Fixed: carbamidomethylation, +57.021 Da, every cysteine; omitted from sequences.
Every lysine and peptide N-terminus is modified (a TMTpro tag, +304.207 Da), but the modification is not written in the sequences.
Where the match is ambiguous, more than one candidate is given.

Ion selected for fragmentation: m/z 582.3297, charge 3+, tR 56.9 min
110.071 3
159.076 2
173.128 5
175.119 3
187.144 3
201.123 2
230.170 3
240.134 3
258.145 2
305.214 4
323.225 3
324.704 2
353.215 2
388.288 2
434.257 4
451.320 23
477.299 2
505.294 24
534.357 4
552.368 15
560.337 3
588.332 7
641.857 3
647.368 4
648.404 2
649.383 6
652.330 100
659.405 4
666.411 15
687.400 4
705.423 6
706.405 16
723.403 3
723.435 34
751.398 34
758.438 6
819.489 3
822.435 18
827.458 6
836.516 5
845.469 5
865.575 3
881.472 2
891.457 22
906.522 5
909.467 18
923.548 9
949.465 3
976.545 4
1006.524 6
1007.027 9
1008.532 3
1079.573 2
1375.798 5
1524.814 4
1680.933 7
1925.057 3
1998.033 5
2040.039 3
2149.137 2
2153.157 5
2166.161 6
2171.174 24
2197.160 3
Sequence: EAM[+15.9949]VASLGNTK
Certainty: 99%
Mods: oxidation on M3; Formula: C62[13C]14H131N15[15N]4O24S; Theoretical neutral mass: 1743.9686 Da; Mass error: -0.8 ppm; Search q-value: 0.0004; Protein: Adenylate kinase 5 (Ak5, A0A8I6GL77); Protein's organism: Rattus norvegicus; Neutral mass: 1743.967 Da
Peaks accounted for: int(AS) at 159.076; int(SL-28) at 173.128; int(SL) at 201.123; int(VAS-18) at 240.134; int(VAS) at 258.145; intact tag at 305.214; y3-18^2 at 324.704; y4-18^2 at 353.215; b1 at 434.257; y1 at 451.320; a2 at 477.299; b2 at 505.294; y2-18 at 534.357; y2 at 552.368; b3-64 at 588.332; y10-18^2 at 647.368; y3-18 at 648.404; y3-17 at 649.383; b3 at 652.330; y3 at 666.411; b4-64 at 687.400; y4-18 at 705.423; y4-17 at 706.405; a4 at 723.403; y4 at 723.435; b4 at 751.398; b5-64 at 758.438; y5-17 at 819.489; b5 at 822.435; y5 at 836.516; b6-64 at 845.469; a6 at 881.472; b6-18 at 891.457; y6-17 at 906.522; b6 at 909.467; y6 at 923.548; b8 at 1079.573

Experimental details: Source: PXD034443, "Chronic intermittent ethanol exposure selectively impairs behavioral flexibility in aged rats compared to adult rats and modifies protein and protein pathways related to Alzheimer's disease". Organism(s): Rattus norvegicus. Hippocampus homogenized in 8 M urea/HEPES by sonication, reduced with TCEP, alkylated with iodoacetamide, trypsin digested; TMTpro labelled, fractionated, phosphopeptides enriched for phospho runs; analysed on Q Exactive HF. Recorded for this sample: material: hippocampus; time: young adult (8 weeks old at start); tmt mix: ethanol gavage and water gavage rats; fraction: 1. The digesting enzyme was trypsin. MS used: Q Exactive HF.